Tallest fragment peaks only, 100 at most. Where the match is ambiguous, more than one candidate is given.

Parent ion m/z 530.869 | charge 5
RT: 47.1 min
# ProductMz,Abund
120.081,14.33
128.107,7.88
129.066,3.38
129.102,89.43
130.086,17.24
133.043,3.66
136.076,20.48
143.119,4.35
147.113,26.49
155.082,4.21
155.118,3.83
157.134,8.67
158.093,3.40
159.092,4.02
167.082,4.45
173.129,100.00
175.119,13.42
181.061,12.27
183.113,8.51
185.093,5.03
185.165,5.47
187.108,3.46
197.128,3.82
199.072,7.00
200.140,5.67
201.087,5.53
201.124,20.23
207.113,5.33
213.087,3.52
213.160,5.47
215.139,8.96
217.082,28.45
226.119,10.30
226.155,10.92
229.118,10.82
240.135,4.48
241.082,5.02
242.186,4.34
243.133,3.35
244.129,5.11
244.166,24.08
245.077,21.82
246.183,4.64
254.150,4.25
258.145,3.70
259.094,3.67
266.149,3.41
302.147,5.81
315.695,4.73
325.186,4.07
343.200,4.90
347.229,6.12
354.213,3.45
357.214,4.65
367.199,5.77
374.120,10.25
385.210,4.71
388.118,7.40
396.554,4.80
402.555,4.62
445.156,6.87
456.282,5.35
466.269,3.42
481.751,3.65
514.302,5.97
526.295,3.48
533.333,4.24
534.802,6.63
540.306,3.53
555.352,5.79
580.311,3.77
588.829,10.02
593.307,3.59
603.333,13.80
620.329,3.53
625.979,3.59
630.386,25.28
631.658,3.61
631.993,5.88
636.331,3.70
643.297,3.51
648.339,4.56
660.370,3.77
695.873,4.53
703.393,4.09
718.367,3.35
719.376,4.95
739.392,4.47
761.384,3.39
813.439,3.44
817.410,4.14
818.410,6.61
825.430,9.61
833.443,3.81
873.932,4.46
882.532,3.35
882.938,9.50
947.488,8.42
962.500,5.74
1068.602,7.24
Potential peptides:
  SLDEEAIKEDDSIHWERPQKPK | highly likely
Chemical formula: C115H180N32O40; Share of listed intensity explained: 45%; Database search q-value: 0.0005; Measured neutral mass: 2649.309 Da
Labelled peaks: 147.113: y1+; 244.166: y2+; 1068.602: y8+; 534.802: y8++; 603.333: y9++; 402.555: y9+++; 703.393: y11++; 818.410: y13++; 882.938: y14++; 631.658: y15+++; 817.410: y20+++; 201.124: b2+; 129.102: y1-H2O+; 130.086: y1-NH3+; 226.155: y2-H2O+; 526.295: y8-NH3++; 873.932: y14-H2O++; 183.113: b2-H2O+; 173.129: a2+; 354.213: internal PQK; 374.120: internal DEE; 445.156: internal DEEA; 159.092: immonium W; 631.993: y15+++ M+1

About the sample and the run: Protein digestion was performed with trypsin. Run on Q Exactive, fragmented with HCD.